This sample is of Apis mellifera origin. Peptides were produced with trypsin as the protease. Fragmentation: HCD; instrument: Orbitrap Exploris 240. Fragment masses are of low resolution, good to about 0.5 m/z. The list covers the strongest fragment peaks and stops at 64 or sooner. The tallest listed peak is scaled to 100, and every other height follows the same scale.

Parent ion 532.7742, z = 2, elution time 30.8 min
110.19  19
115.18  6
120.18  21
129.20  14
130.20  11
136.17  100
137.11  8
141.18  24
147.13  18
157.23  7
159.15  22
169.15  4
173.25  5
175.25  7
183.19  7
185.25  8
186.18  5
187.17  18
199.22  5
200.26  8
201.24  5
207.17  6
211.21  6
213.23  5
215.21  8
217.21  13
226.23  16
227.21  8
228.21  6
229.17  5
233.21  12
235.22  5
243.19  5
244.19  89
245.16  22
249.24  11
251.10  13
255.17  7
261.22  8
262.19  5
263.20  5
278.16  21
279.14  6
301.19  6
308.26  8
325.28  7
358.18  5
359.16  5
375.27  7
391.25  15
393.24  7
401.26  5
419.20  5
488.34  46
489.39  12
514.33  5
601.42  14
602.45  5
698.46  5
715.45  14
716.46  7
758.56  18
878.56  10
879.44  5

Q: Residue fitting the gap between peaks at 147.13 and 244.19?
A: Spacing 97.06 -> proline (P), residue mass 97.05.

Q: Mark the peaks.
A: 147.13 is y(1) +K | 244.19 is y(2) +P | 391.25 is y(3) +F | 488.34 is y(4) +P | 601.42 is y(5) +L | 301.19 is y(5)(2+) | 715.45 is y(6) +N | 878.56 is y(7) +Y | 187.17 is b(2) +AD | 129.20 is y(1)-H2O | 226.23 is y(2)-H2O | 698.46 is y(6)-NH3 | 169.15 is b(2)-H2O | 159.15 is a(2) | 120.18 is imm(F) | 136.17 is imm(Y) | 489.39 is y(4) M+1 | 602.45 is y(5) M+1 | 716.46 is y(6) M+1 | 879.44 is y(7) M+1

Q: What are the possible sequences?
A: ADYNLPFPK
Reliability: very strong